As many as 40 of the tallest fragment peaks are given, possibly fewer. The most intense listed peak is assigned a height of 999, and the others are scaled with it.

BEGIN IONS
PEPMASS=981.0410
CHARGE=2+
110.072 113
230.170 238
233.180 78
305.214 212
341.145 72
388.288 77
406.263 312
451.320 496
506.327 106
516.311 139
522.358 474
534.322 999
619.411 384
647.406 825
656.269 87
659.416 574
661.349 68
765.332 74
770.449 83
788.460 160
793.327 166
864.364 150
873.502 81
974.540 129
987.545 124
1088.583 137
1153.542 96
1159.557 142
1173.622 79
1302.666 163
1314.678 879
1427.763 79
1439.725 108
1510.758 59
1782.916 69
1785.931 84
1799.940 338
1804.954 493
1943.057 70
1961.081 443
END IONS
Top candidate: [TMTpro]-TQIPENWEHAK[TMTpro]
ID confidence: firm
Modifications: a TMTpro tag on the N-terminus and a TMTpro tag on K11
Molecular formula: C76[13C]14H139N19[15N]4O25
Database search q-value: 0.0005
Stretches of unproven order: P4-E5
Fragment ions:
- imm. H, 110.072
- whole tag, 305.214
- PEN internal, 341.145
- b1, 406.263
- y1, 451.320
- a2, 506.327
- b2-H2O, 516.311
- y2, 522.358
- b2, 534.322
- a3, 619.411
- b3, 647.406
- PENWE internal, 656.269
- y3, 659.416
- y4-H2O, 770.449
- y4, 788.460
- PENWEH internal, 793.327
- b5, 873.502
- y5, 974.540
- b6, 987.545
- y6, 1088.583
- b7, 1173.622
- b8, 1302.666
- y8, 1314.678
- y9, 1427.763
- b9, 1439.725
- b10, 1510.758
- precursor, 1961.081

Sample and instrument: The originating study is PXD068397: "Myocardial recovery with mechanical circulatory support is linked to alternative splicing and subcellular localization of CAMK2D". The sample analysed here came from Homo sapiens. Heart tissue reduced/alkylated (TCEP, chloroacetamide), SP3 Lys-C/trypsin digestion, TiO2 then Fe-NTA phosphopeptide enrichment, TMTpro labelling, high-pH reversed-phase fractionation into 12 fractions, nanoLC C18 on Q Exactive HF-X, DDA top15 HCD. Enzymatic digestion was performed using trypsin. Spectra were acquired on Q Exactive HF-X. Processing: isotope clusters collapsed and converted to charge 1; other peaks left as measured.